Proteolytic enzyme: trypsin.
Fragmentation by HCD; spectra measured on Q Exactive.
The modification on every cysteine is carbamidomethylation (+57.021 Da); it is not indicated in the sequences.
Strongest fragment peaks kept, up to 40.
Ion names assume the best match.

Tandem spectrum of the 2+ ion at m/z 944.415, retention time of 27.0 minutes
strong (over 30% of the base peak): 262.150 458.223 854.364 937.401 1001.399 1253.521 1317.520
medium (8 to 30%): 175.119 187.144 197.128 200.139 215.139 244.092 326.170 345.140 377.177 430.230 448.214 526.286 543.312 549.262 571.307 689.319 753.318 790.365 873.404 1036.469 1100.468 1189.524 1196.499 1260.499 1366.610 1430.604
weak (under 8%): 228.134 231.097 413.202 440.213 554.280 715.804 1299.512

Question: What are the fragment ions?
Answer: y12-CH4SO 1253.521, y12 1317.520, b4 458.223, y2 262.150, y9 1001.399, y9-CH4SO 937.401, y8 854.364, y10 1100.468, y7 753.318, int TEN 345.140, y11-CH4SO 1196.499, y11 1260.499, y10-CH4SO 1036.469, b5 571.307, b2 215.139, y5 549.262, int EN 244.092, a5 543.312, b3-H2O 326.170, y13 1430.604, b2-H2O 197.128, y13-CH4SO 1366.610, y8-CH4SO 790.365, a4 430.230, y3 377.177, y7-CH4SO 689.319, a2 187.144, int NI-CO 200.139, y1 175.119, y4 448.214, int NI 228.134, b4-H2O 440.213, int TE 231.097, b5-NH3 554.280, y12-H2O 1299.512, y13++ 715.804

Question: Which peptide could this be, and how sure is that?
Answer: ITENIGCVM[Oxidation]TGM[Oxidation]TADSR, 99%